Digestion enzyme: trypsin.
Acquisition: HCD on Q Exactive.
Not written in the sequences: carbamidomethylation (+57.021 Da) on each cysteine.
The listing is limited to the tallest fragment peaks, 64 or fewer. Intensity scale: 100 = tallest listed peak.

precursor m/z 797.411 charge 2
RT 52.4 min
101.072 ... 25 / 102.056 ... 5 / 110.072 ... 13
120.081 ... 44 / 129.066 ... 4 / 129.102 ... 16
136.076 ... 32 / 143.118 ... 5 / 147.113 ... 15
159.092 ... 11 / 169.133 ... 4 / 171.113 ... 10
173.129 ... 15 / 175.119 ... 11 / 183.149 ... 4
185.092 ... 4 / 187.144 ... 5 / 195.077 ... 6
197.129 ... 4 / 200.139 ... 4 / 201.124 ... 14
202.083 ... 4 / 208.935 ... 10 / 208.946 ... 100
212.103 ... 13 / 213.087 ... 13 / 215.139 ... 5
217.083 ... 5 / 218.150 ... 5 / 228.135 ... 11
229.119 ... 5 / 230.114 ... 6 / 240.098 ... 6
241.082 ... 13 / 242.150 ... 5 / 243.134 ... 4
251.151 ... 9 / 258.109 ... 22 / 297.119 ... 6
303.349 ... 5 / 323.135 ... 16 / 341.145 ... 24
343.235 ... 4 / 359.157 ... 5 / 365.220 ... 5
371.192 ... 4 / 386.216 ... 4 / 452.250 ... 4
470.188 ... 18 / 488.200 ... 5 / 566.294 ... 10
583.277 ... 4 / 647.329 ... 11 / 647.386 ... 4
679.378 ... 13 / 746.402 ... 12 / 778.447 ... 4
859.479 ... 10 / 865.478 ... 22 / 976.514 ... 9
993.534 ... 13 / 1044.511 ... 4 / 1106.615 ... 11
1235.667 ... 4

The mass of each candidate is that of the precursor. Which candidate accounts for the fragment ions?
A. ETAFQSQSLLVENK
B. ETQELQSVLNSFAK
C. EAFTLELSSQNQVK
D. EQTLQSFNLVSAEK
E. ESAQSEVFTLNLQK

It is B, ETQELQSVLNSFAK.

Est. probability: 95%
Fragment matches: Q immonium at 101.072; a1 at 102.056; F immonium at 120.081; y1-18 at 129.102; y1 at 147.113; y2-18 at 200.139; y2-17 at 201.124; b2-18 at 213.087; y2 at 218.150; b3-18 at 341.145; b3 at 359.157; y3 at 365.220; int. QEL at 371.192; y4 at 452.250; b4-18 at 470.188; b4 at 488.200; y5 at 566.294; b5-18 at 583.277; y6 at 679.378; y7 at 778.447; y8 at 865.478; y9-17 at 976.514; y9 at 993.534; y10 at 1106.615; y11 at 1235.667